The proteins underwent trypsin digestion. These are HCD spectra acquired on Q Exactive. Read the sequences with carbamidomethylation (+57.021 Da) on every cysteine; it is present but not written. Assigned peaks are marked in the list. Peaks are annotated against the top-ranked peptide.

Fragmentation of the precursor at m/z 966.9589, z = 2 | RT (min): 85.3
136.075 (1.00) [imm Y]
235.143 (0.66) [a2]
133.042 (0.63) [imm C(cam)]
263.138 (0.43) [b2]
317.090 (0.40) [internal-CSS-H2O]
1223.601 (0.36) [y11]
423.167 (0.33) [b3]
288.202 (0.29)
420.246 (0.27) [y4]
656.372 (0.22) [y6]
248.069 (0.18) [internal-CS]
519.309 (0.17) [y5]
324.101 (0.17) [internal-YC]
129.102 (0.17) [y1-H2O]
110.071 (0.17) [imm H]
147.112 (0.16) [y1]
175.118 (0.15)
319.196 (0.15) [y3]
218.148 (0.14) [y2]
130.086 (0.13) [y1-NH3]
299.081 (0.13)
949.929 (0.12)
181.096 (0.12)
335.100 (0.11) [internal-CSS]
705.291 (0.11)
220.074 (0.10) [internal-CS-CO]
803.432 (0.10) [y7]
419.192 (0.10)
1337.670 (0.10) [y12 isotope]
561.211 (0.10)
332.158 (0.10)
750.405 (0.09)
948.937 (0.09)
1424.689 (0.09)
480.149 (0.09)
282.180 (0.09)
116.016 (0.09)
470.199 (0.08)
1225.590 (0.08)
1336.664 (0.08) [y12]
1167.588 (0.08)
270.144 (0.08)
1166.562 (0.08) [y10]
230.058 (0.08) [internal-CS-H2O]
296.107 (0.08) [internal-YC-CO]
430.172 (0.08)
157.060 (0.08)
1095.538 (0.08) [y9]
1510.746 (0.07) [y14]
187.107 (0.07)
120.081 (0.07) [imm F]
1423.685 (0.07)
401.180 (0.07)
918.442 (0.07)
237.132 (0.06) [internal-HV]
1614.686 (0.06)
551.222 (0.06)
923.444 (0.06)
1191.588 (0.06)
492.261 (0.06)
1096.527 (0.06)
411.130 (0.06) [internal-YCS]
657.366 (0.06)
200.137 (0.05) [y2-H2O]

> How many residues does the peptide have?
17 residues.

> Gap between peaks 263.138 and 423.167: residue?
For a gap of 160.029, the match is cysteine (C) with carbamidomethylation, with residue mass 160.031.

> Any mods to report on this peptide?
The answer is no.

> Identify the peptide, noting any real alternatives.
VYCSSIGAEYFHVTTAK (almost certain, 99%)

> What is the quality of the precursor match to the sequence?
Theoretical m/z 966.9617; mass error -2.8 ppm.

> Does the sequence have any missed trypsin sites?
The peptide contains none.